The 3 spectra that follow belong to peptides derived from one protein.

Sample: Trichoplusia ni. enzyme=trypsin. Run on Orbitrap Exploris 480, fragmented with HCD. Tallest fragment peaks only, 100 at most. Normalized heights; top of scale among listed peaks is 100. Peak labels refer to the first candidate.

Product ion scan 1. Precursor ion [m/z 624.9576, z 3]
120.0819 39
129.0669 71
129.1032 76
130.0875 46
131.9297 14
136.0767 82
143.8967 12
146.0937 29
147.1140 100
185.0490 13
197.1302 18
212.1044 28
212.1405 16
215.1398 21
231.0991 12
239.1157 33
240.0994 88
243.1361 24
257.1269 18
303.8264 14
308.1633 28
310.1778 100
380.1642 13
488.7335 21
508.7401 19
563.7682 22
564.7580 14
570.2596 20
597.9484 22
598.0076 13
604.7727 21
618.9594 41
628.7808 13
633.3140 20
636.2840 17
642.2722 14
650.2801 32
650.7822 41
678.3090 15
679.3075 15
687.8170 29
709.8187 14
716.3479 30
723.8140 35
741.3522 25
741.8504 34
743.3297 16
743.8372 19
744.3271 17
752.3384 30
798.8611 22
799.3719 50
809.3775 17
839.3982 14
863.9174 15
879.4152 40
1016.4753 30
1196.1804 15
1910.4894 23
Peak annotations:
y1 147.1140
y2 310.1778
y5 716.3479
y6 879.4152
y7 1016.4753
y7^2 508.7401
y10^2 687.8170
y11^2 752.3384
b2 257.1269
y1-18 129.1032
y1-17 130.0875
y9-17^2 628.7808
y10-17^2 679.3075
y11-18^2 743.3297
b2-18 239.1157
b2-17 240.0994
b7-18 839.3982
b8-18^2 488.7335
b9-18^2 570.2596
b10-18^2 650.2801
b11-18^2 723.8140
parent-18^3 618.9594
internal LE-28 215.1398
internal ET 231.0991
internal LE 243.1361
immonium F 120.0819
immonium Y 136.0767
b10-18^2 M+1 650.7822
y11-18^2 M+1 743.8372
Interpretation: QQLETEQHYC[Carbamidomethyl]FVYK
Match probability: 99%

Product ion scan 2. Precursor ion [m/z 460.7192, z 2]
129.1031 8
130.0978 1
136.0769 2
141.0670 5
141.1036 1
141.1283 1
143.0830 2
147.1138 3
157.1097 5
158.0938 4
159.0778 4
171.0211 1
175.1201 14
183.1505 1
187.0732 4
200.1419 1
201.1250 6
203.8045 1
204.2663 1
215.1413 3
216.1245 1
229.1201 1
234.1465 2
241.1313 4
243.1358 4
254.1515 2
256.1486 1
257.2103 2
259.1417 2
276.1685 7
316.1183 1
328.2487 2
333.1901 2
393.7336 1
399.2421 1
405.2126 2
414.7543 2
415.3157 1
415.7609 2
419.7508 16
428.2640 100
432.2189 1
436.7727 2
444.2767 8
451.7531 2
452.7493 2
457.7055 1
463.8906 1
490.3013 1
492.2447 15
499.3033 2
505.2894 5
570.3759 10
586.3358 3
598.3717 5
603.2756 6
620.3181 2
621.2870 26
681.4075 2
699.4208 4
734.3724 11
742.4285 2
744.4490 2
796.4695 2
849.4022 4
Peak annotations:
y1 175.1201
y2 276.1685
y3 405.2126
y4 492.2447
y5 621.2870
y6 734.3724
y7 849.4022
b2 187.0732
y1-18 157.1097
y1-17 158.0938
y2-17 259.1417
y5-18 603.2756
a2 159.0778
Interpretation: ADIESETR
Match probability: 99%

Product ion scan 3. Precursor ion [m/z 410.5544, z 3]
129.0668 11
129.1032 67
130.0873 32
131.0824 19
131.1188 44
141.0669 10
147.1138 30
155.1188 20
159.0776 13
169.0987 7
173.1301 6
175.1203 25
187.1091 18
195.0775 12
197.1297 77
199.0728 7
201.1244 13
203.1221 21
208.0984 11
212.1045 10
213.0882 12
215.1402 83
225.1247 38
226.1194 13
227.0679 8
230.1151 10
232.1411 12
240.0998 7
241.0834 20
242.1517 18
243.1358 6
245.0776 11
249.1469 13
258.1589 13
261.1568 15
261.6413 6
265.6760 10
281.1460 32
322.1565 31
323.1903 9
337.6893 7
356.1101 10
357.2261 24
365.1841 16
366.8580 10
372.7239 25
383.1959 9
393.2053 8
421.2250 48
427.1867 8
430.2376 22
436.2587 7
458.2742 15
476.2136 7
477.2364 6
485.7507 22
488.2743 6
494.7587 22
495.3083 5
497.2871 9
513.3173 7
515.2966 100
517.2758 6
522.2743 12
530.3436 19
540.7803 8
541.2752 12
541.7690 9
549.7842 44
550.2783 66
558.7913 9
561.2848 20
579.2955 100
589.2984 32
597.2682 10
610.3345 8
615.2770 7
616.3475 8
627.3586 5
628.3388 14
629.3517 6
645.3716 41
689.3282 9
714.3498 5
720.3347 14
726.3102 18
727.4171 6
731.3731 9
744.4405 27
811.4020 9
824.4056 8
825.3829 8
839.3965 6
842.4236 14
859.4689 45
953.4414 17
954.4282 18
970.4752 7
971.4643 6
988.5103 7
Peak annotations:
y1 147.1138
y2 261.1568
y2^2 131.0824
y4 530.3436
y4^2 265.6760
y5 645.3716
y5^2 323.1903
y6 744.4405
y6^2 372.7239
y7 859.4689
y7^2 430.2376
y8 988.5103
y8^2 494.7587
y9^2 558.7913
b2 242.1517
y1-18 129.1032
y1-17 130.0873
y4-17 513.3173
y5-18 627.3586
y5-17 628.3388
y6-17 727.4171
y8-18^2 485.7507
y9-18^2 549.7842
y9-17^2 550.2783
b2-17 225.1247
b7-17 839.3965
Interpretation: LQEDVDRLNK
Match probability: 99%

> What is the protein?
Rho-associated protein kinase let-502 (LOC113493196, A0A7E5VF05).

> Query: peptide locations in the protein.
ADIESETR (497-504), QQLETEQHYCFVYK (833-846), LQEDVDRLNK (971-980).

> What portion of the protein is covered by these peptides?
2% (32 of 1355 residues).